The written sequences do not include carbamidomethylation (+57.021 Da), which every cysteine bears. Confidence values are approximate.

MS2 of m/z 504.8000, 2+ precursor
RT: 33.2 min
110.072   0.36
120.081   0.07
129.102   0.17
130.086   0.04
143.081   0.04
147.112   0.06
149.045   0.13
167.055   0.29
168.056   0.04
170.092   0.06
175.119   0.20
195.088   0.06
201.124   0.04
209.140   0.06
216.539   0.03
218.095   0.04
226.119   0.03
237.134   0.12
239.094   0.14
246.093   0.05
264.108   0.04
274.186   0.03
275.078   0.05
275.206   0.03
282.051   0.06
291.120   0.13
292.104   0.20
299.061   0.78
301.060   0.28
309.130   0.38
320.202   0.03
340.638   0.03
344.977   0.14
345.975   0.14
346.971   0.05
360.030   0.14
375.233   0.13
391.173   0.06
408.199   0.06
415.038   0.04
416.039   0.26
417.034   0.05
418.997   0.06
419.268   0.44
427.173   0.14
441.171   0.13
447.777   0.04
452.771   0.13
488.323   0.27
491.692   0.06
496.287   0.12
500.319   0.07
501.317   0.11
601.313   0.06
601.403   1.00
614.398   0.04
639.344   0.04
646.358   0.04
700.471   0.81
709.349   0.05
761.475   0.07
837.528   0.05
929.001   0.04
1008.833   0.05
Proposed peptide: NGHVLLTVR
Est. probability: 99%
Runners-up: -
PTMs: none; Chemical formula: C44H77N15O12; Theoretical neutral mass: 1007.5876 Da; Backbone bonds with an ion: 8 of 8; Precursor neutral mass: 1007.585 Da; Stretches of unproven order: none
Assigned peaks: 110.072 [imm H]; 175.119 [y1]; 195.088 [int. GH]; 201.124 [int. TV]; 209.140 [int. HV-CO]; 237.134 [int. HV]; 274.186 [y2]; 291.120 [b3-H2O]; 292.104 [b3-NH3]; 309.130 [b3]; 375.233 [y3]; 391.173 [b4-NH3]; 408.199 [b4]; 419.268 [y7^2+]; 447.777 [y8^2+]; 488.323 [y4]; 496.287 [precursor-NH3^2+]; 601.403 [y5]; 700.471 [y6]; 837.528 [y7]

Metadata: This sample is of Homo sapiens origin. The protein sample was treated with trypsin for digestion. Which fragmentation method? HCD.